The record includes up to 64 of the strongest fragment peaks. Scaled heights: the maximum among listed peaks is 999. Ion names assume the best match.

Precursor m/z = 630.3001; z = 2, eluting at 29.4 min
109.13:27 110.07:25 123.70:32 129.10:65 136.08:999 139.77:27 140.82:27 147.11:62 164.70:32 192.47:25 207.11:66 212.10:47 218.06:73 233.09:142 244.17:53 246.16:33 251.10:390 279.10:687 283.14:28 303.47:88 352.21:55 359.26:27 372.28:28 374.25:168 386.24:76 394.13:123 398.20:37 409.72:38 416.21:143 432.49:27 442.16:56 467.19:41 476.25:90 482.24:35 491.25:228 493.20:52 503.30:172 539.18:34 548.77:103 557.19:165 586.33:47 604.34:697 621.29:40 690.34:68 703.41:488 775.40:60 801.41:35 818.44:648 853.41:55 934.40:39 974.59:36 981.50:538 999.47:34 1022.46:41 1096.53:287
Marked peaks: 147.11 -> y1, 374.25 -> y3, 503.30 -> y4, 604.34 -> y5, 703.41 -> y6, 352.21 -> y6^2, 818.44 -> y7, 409.72 -> y7^2, 981.50 -> y8, 491.25 -> y8^2, 1096.53 -> y9, 548.77 -> y9^2, 279.10 -> b2, 442.16 -> b3, 557.19 -> b4, 129.10 -> y1-H2O, 586.33 -> y5-H2O, 801.41 -> y7-NH3, 539.18 -> b4-H2O, 251.10 -> a2, 621.29 -> p-H2O^2, 394.13 -> int DYD, 493.20 -> int DYDV, 136.08 -> imm(Y)
Match: YDYDVTEARK
Confidence in the match: firm
Lower-ranked matches: -
PTMs: none | Molecular formula: C55H82N14O20 | Calculated mass: 1258.5830 Da | Mass error: +2.1 ppm | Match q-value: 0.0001 | Protein: Eukaryotic translation elongation factor 2 (eEF2, P13060) | Protein's organism: Drosophila melanogaster | Order not fixed by the main ion series: A8-R9

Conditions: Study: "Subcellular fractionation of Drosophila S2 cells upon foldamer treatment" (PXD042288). In terms of species, the sample is from Drosophila melanogaster. Experimental condition: material: cultured cells; medium: Schneider's Drosophila medium; time: 48 h. Proteins were digested with trypsin. Which instrument and fragmentation? Q Exactive HF and HCD.